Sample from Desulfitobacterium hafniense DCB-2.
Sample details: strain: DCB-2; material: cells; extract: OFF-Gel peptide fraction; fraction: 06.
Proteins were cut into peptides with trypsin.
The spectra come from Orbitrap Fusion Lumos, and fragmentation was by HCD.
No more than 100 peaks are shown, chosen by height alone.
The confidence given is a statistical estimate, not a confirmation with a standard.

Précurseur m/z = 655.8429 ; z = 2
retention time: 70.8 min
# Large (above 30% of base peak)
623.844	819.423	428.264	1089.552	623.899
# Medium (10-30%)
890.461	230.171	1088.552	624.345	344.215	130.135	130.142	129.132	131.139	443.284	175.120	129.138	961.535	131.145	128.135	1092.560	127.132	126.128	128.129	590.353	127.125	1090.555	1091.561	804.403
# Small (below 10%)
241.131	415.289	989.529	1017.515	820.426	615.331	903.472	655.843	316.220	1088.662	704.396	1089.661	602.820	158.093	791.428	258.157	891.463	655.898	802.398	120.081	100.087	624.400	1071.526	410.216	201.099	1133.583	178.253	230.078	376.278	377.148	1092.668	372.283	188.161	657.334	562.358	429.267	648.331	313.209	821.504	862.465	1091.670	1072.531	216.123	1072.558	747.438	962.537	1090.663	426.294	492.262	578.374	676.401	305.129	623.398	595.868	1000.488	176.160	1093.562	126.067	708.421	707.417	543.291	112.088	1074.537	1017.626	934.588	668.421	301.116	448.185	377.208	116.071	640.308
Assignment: (tmt)-NVFNDAVM(ox)R
Reliability: very high
Theoretical neutral mass: 1309.6652 Da; Precursor error: +4.6 ppm; Share of listed intensity explained: 70%; Bonds covered: 8 of 8; Order not fixed by the main ion series: none
Peaks accounted for:
112.088,imm R-NH3
120.081,imm F
126.128,reporter
127.125,reporter
127.132,reporter
128.129,reporter
128.135,reporter
129.132,reporter
129.138,reporter
130.135,reporter
130.142,reporter
131.139,reporter
131.145,reporter
158.093,y1-NH3+
175.120,y1+
230.171,cleaved tag
258.157,y2-CH4SO+
301.116,internal-NDA
305.129,y2-NH3+
316.220,a1+
344.215,b1+
377.148,internal-FND
415.289,a2+
428.264,y4-CH4SO+
429.267,y4-CH4SO+ iso1
443.284,b2+
448.185,internal-FNDA
492.262,y4+
543.291,y5-CH4SO+
562.358,a3+
590.353,b3+
623.844,precursor-CH4SO++
624.345,precursor-CH4SO++ iso1
655.843,precursor++
657.334,y6-CH4SO+
676.401,a4+
704.396,b4+
791.428,a5+
802.398,b5-NH3+
804.403,y7-CH4SO+
819.423,b5+
820.426,b5+ iso1
862.465,a6+
890.461,b6+
891.463,b6+ iso1
903.472,y8-CH4SO+
961.535,a7+
962.537,a7+ iso1
989.529,b7+